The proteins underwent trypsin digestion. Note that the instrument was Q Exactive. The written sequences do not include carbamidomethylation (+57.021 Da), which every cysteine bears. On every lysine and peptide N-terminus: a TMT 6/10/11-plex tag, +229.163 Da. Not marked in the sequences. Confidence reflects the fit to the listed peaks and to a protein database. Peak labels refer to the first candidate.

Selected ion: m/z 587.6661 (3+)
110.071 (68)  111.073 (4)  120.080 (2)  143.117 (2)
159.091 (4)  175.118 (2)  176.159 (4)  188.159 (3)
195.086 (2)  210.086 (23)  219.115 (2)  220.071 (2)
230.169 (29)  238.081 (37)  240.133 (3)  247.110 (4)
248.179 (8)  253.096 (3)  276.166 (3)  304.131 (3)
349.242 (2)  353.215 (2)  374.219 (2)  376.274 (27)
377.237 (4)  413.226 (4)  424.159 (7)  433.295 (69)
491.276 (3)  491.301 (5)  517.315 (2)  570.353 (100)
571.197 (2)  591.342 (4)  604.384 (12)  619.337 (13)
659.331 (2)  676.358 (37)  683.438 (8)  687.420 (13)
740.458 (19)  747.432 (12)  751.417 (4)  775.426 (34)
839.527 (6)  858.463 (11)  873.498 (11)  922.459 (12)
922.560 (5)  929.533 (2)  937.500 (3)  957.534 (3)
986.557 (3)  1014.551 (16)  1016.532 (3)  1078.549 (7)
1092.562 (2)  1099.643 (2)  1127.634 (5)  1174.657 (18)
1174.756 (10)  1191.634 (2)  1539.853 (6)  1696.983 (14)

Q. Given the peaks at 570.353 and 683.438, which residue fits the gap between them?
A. The spacing of 113.085 matches leucine or isoleucine (L/I), whose residue mass is 113.084.

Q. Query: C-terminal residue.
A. Lysine, symbol K.

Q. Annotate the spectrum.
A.
* 570.353 = y_3
* 433.295 = y_2
* 110.071 = Imm-H
* 676.358 = b_4
* 775.426 = b_5
* 230.169 = cleaved tag
* 376.274 = y_1
* 740.458 = y_5
* 1014.551 = b_8-CH4SO
* 619.337 = b_3
* 922.459 = b_6
* 747.432 = a_5
* 858.463 = b_6-CH4SO
* 683.438 = y_4
* 1078.549 = b_8
* 839.527 = y_6
* 922.560 = y_7-CH4SO
* 1127.634 = b_9-CH4SO
* 591.342 = a_3
* 377.237 = b_1
* 247.110 = internal VM[+15.9949]
* 111.073 = Imm-H M+1
* 491.276 = b_2
* 304.131 = internal GVM[+15.9949]
* 986.557 = y_7
* 957.534 = b_7-CH4SO
* 659.331 = b_4-NH3
* 120.080 = Imm-F
* 349.242 = a_1
* 195.086 = internal HG
* 1191.634 = b_9
* 219.115 = internal VM[+15.9949]-CO

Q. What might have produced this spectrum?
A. {"FNQGVM[+15.9949]VGIHGK": 0.99}